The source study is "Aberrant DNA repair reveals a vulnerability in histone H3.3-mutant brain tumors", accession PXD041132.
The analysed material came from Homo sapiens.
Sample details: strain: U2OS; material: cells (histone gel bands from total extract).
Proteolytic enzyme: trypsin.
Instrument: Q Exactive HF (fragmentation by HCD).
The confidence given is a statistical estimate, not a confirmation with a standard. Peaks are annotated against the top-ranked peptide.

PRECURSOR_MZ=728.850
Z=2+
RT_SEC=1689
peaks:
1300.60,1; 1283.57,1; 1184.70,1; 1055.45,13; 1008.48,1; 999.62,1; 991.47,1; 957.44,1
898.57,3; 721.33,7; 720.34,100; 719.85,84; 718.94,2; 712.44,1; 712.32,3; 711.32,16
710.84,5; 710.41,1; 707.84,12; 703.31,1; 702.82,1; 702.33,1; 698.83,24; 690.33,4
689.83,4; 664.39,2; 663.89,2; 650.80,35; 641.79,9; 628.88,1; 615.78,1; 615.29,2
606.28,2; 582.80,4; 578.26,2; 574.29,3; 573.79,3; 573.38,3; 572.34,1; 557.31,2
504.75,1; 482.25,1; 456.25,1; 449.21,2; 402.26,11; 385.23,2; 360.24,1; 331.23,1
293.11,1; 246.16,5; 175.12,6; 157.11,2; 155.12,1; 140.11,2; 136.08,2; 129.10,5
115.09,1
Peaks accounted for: [(720.34, "precursor-NH3++"), (719.85, "precursor-H2O++"), (1055.45, "b8"), (402.26, "y3"), (641.79, "b10++"), (175.12, "y1"), (246.16, "y2"), (582.80, "y9++"), (574.29, "y9-NH3++"), (573.79, "y9-H2O++"), (606.28, "b9++"), (157.11, "y1-H2O"), (449.21, "b3"), (578.26, "b4"), (385.23, "y3-NH3"), (136.08, "Imm-Y"), (504.75, "y8++"), (293.11, "b2"), (991.47, "y8-NH3"), (1008.48, "y8")]
ID: YEREQYADRAR - near certain
Elemental formula: C61H93N21O21 | Theoretical neutral mass: 1455.6855 Da | Bond coverage: 6 of 10 | From protein: RNA-binding protein 4 (RBM4, Q9BWF3) | Residues: 350-360 | Species: Homo sapiens | Measured neutral mass: 1455.685 Da